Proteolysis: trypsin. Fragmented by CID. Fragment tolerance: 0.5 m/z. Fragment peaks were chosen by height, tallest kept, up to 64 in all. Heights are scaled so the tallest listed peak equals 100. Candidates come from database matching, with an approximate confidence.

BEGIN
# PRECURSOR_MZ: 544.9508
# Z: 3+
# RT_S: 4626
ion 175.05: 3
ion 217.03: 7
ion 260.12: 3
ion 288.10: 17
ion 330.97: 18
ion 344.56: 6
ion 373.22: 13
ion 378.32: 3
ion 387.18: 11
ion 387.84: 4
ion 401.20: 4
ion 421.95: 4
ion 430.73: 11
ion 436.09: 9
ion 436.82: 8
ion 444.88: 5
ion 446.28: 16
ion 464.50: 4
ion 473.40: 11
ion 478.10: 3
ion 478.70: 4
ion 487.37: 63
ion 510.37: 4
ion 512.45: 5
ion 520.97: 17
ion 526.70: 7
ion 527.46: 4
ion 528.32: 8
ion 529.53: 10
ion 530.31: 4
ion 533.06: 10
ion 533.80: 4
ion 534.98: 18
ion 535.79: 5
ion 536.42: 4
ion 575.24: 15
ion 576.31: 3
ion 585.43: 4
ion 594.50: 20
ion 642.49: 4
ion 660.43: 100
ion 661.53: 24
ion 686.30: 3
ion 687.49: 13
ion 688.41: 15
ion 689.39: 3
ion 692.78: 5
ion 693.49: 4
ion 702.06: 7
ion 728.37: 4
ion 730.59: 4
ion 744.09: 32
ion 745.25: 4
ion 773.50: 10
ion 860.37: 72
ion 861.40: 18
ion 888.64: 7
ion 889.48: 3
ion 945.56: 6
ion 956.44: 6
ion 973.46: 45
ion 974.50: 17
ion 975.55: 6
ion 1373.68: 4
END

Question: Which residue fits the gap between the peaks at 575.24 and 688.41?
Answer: Observed difference: 113.17. Matching residue: leucine or isoleucine (L/I). Residue mass: 113.08.

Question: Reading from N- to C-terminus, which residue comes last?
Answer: Lysine [K].

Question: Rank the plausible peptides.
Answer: TEETNLGDLITDAIK 99%

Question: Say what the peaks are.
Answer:
* 260.12 = y2
* 446.28 = y4
* 660.43 = y6
* 330.97 = y6^2
* 773.50 = y7
* 387.18 = y7^2
* 888.64 = y8
* 444.88 = y8^2
* 945.56 = y9
* 473.40 = y9^2
* 702.06 = y13^2
* 575.24 = b5
* 288.10 = b5^2
* 688.41 = b6
* 373.22 = b7^2
* 860.37 = b8
* 430.73 = b8^2
* 973.46 = b9
* 487.37 = b9^2
* 594.50 = b11^2
* 1373.68 = b13
* 687.49 = b13^2
* 744.09 = b14^2
* 642.49 = y6-H2O
* 378.32 = y7-H2O^2
* 520.97 = y10-H2O^2
* 728.37 = b7-NH3
* 956.44 = b9-NH3
* 534.98 = b10-H2O^2
* 585.43 = b11-H2O^2
* 576.31 = b5 M+1
* 661.53 = y6 M+1
* 689.39 = b6 M+1
* 861.40 = b8 M+1
* 889.48 = y8 M+1
* 974.50 = b9 M+1

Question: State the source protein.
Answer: 5'-nucleotidase (SAMN02745229_03951, A0A1M6FPE3, Butyrivibrio fibrisolvens), residues 347 to 361.

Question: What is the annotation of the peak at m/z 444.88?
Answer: The peak at m/z 444.88 comes from y8^2, that is, the last 8 residues (DLITDAIK), charge 2+.

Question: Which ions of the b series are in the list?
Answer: b5, b6, b7, b8, b9, b11, b13 and b14.

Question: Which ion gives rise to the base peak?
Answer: That's y6 at m/z 660.43, in other words the last 6 residues (ITDAIK), charge 1+.